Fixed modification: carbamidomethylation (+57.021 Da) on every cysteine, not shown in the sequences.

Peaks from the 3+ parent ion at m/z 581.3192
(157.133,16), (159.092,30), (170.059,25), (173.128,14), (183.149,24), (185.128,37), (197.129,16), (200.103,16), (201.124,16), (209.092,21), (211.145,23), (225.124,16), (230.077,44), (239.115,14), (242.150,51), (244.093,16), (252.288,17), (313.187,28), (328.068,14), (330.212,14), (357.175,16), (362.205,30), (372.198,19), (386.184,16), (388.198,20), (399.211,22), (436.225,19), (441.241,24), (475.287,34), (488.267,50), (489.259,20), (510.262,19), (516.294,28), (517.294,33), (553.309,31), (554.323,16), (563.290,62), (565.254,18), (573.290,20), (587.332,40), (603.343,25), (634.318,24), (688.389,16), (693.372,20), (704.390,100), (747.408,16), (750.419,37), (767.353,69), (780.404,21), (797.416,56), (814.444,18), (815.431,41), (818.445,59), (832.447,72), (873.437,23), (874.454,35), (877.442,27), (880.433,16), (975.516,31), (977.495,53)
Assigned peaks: [(225.124, "b2-NH3"), (242.150, "b2"), (313.187, "b3"), (357.175, "int LNE"), (362.205, "y3"), (441.241, "b4"), (475.287, "y4"), (554.323, "b5"), (603.343, "y5"), (704.390, "y6"), (780.404, "b7-NH3"), (797.416, "b7"), (814.444, "y7-H2O"), (815.431, "y7-NH3"), (832.447, "y7")]
Peptide: LQAQLNELQTQLSQK (99%)
Modified residues: none
Monoisotopic mass: 1740.9370 Da
Precursor error: -0.7 ppm
Share of listed intensity explained: 31%
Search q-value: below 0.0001

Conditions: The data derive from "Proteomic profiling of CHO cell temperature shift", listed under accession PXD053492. The sample was sourced from Cricetulus griseus. Conditions of this sample: strain: CHO-K1 (monoclonal antibody producing); material: cells; medium: SFM-II; treatment: 37 °C (no shift). The peptides come from proteins digested with trypsin. The fragmentation method was HCD, and the measurements were made on Orbitrap Eclipse.